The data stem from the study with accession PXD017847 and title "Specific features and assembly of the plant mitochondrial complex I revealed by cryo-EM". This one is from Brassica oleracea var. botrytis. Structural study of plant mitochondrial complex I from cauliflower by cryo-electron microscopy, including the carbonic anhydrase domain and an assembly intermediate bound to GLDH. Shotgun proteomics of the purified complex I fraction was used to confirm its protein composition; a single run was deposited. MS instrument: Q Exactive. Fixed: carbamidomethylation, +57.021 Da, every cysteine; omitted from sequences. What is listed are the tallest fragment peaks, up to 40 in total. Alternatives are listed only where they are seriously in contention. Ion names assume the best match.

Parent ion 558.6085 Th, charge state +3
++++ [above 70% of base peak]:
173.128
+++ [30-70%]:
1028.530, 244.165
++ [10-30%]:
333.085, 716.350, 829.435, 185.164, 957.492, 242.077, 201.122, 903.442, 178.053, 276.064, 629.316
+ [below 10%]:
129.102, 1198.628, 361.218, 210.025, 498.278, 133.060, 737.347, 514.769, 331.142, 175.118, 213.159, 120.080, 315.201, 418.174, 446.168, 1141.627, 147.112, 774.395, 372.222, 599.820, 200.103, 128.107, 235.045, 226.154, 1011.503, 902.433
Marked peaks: {"y1+ +R": 175.118, "y3+ +SV": 361.218, "y4+ +H": 498.278, "y5+ +M": 629.316, "y6+ +S": 716.350, "y7+ +L": 829.435, "y8+ +Q": 957.492, "y9+ +A": 1028.530, "y9++": 514.769, "y11+ +GI": 1198.628, "y11++": 599.820, "y13++ +DC": 737.347, "b2+ +TV": 201.122, "y9-NH3+": 1011.503, "a2+": 173.128, "int. AQ": 200.103, "int. DC": 276.064, "int. CGI": 331.142, "int. DCG": 333.085, "int. DCGI": 446.168}
Putative peptide: TVDCGIAQLSMHSVR
Certainty: almost certain
Modifications: only the fixed ones; Elemental formula: C68H116N22O23S2; Error: +0.7 ppm; Bond coverage: 10 of 14; Stretches of unproven order: T1-V2, D3-C4, G5-I6, S13-V14